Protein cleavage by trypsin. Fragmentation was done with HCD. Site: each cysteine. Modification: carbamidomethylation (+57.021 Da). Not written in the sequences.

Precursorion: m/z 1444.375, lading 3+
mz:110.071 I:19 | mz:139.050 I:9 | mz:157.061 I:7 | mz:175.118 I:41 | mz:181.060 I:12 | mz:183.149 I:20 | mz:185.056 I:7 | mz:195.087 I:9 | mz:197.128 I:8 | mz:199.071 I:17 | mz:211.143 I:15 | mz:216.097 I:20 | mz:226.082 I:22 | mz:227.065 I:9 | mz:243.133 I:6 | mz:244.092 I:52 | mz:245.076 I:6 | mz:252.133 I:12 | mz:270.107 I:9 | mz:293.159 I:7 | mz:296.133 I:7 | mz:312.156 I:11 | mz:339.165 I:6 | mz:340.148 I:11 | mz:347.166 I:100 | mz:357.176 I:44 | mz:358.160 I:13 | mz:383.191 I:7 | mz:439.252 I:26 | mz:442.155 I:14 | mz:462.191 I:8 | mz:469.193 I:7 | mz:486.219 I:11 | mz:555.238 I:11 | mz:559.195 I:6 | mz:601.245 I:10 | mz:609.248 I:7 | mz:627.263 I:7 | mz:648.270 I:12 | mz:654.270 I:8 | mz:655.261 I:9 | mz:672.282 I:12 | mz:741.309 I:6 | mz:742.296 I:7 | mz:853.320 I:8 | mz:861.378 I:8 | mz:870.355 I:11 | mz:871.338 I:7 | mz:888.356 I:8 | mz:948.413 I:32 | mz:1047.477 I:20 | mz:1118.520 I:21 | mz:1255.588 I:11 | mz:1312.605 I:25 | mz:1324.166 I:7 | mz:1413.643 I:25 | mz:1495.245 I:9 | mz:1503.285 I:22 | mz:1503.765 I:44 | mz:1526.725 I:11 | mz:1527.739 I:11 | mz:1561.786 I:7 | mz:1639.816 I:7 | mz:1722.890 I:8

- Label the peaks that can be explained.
  347.166 (y3), 244.092 (b2), 357.176 (b3), 175.118 (y1), 948.413 (y8), 439.252 (int PLID), 1312.605 (y12), 1413.643 (y13), 226.082 (b2-H2O), 1118.520 (y10), 1047.477 (y9), 183.149 (int PL-CO), 216.097 (a2), 110.071 (immonium H), 211.143 (int PL), 358.160 (int IED), 648.270 (y5), 672.282 (b6), 1527.739 (y14 iso1), 1526.725 (y14), 312.156 (int DPV), 340.148 (b3-NH3), 1255.588 (y11), 486.219 (b4), 601.245 (b5), 195.087 (int GH), 655.261 (b6-NH3), 227.065 (b2-NH3), 861.378 (y7), 197.128 (int PV), 888.356 (b8), 654.270 (b6-H2O), 462.191 (y4), 871.338 (b8-NH3), 296.133 (int TGH), 1639.816 (y15), 469.193 (b4-NH3), 339.165 (b3-H2O), 741.309 (b7-H2O), 243.133 (int EI), 245.076 (int ED)

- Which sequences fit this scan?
  1) NEIEDASEPLIDPVYGHGSQSLINLLLTGHAVSNVWDGDR - 99%

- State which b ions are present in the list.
  b2, b3, b4, b5, b6 and b8.

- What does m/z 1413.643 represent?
  m/z: 1413.643 | Ion: y13 | Description: the last 13 residues (TGHAVSNVWDGDR), charge 1+